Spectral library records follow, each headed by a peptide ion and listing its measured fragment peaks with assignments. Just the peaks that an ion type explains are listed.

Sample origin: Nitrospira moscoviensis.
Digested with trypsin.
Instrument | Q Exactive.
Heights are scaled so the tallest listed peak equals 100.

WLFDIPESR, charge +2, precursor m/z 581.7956
86.097 60 imm. L/I
112.087 4 imm. R-NH3
120.080 40 imm. F
159.091 66 imm. W
175.118 27 y(1)
183.148 4 internal IP-CO
211.143 4 internal IP
245.125 5 y(2)-NH3
262.150 45 y(2)
263.102 5 internal FD
272.174 100 a(2)
300.169 27 b(2)
376.184 9 internal LFD
471.215 19 y(4)-NH3
488.244 59 y(4)
584.296 4 y(5)-NH3
601.327 83 y(5)
716.351 24 y(6)
863.424 55 y(7)
976.509 17 y(8)
Chance of being right: 0.99